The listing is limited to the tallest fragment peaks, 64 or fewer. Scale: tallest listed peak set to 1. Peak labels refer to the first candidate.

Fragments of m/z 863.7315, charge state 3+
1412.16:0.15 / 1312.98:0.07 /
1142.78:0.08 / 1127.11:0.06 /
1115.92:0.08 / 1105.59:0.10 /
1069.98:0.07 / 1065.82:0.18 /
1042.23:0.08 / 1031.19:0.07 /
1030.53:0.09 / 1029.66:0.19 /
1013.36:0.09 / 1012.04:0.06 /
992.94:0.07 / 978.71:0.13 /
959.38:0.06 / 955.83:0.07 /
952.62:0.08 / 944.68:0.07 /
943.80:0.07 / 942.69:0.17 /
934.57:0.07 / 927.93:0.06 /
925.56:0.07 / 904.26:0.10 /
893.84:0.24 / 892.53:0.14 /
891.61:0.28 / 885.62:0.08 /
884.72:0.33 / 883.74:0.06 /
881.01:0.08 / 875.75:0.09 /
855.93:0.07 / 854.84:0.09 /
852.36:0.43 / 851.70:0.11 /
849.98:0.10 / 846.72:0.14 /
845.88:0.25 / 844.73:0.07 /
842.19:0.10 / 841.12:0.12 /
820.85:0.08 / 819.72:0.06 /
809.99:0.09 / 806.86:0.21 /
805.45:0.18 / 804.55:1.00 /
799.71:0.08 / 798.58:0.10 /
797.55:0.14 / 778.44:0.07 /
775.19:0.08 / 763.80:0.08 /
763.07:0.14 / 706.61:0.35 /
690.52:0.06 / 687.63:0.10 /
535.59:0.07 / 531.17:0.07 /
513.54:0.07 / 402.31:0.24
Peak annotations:
ion	m/z
y7	804.55
b14^2	706.61
b18-H2O^2	884.72
y8	891.61
b18^2	893.84
b16^2	806.86
y7 13C	805.45
y10	1065.82
b15^2	763.07
y8 13C	892.53
y9	978.71
b17-H2O^2	841.12
b8	687.63
b17^2	849.98
b23-H2O^2	1142.78
b6-H2O	513.54
y4	535.59
y6-NH3	690.52
Peptide call: SESGGLGVSM[Oxidation]VEYVLSSSPGDSC[Carbamidomethyl]LR
Certainty: 90%
PTMs: oxidation on M10 and carbamidomethylation on C23
Chemical formula: C106H173N29O42S2
Calculated monoisotopic mass: 2588.1734 Da
Matched intensity: 45%
Bond coverage: 7 of 24
Species: Homo sapiens
Observed mass: 2588.173 Da
Residues whose order the peaks leave open: S1-V8, S9-V14, P19-D21, S22-R25

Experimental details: The sample derives from Homo sapiens. Experimental condition: extract: FLAG immunoprecipitate. The digestion used trypsin. MS instrument: LTQ Orbitrap XL. Fragment m/z values are accurate only to about 0.5.